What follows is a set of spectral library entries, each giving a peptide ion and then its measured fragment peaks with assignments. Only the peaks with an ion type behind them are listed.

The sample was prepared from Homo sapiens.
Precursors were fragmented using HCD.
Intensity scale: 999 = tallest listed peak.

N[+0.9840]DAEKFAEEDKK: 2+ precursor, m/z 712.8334
129.103 / 999 y1-H2O; 130.087 / 125 y1-NH3; 147.113 / 256 y1; 187.073 / 52 int(DA); 201.088 / 102 int(AE); 231.062 / 373 b2; 244.129 / 63 int(DK); 257.199 / 151 y2-H2O
275.208 / 475 y2; 302.099 / 150 b3; 390.235 / 99 y3; 431.143 / 265 b4; 519.286 / 80 y4; 648.320 / 85 y5; 704.326 / 261 precursor-NH3++; 706.309 / 277 b6
719.366 / 393 y6; 848.410 / 83 y7-H2O; 866.430 / 587 y7; 906.392 / 103 b8; 994.528 / 264 y8; 1150.467 / 262 b10
Conf.: 0.99

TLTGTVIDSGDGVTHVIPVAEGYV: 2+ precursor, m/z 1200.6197
136.076 / 287 imm(Y); 187.144 / 317 a2; 193.097 / 102 int(GY-CO); 197.129 / 244 b2-H2O; 201.088 / 91 int(AE); 215.139 / 281 b2; 221.092 / 105 int(GY); 242.114 / 139 int(TGT-H2O)
258.109 / 171 int(AEG); 260.124 / 83 int(TGT); 268.166 / 253 int(PVA); 281.150 / 167 y2; 316.187 / 66 b3; 338.172 / 60 y3; 350.134 / 82 int(EGY); 355.198 / 107 b4-H2O
359.193 / 81 int(TGTV); 397.209 / 376 int(PVAE); 421.173 / 181 int(AEGY); 454.230 / 187 int(PVAEG); 456.246 / 289 b5-H2O; 474.256 / 92 b5; 538.252 / 142 y5; 555.315 / 412 b6-H2O
573.325 / 164 b6; 617.294 / 296 int(PVAEGY); 668.400 / 111 b7-H2O; 716.363 / 59 y7-H2O; 734.373 / 999 y7; 847.459 / 98 y8; 928.512 / 136 y9-H2O; 1184.632 / 60 y11
1340.728 / 69 y13; 1512.765 / 67 y15; 1553.783 / 174 b16; 1599.806 / 92 y16; 1648.862 / 64 b17-H2O; 1666.867 / 378 b17; 1714.830 / 106 y17; 1827.923 / 99 y18
Conf.: 0.99